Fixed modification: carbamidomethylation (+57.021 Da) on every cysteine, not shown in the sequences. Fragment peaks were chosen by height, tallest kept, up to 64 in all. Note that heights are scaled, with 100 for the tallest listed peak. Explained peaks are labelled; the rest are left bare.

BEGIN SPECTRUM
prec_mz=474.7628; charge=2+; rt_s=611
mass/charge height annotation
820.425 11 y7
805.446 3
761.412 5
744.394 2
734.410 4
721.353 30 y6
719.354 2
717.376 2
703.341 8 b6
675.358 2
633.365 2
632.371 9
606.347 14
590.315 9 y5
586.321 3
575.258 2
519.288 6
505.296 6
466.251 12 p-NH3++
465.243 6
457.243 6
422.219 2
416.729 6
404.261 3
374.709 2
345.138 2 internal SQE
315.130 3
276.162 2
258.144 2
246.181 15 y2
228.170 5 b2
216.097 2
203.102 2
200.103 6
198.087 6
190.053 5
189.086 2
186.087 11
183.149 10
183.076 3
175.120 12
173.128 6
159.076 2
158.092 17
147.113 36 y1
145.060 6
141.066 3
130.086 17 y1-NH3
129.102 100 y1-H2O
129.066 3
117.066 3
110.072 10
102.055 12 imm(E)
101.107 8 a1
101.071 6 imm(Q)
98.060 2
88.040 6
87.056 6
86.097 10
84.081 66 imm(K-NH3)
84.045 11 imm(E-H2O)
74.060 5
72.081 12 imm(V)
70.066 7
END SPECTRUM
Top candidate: KVMSQEVK
How sure: almost certain
Calculated mass: 947.5110 Da | Mass error: +0.0 ppm | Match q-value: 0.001 | Residues whose order the peaks leave open: S4-E6
Probably co-isolated: GSAQTSGTLK, charge 2, m/z 475.25; its peaks: b2 145.060, b3 216.097, y5 505.296, y6 606.347, y8 805.446

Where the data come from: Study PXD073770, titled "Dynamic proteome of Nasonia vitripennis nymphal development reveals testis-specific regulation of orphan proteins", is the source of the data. Source organism: Nasonia vitripennis. Digested with trypsin. Instrument of acquisition: Q Exactive HF.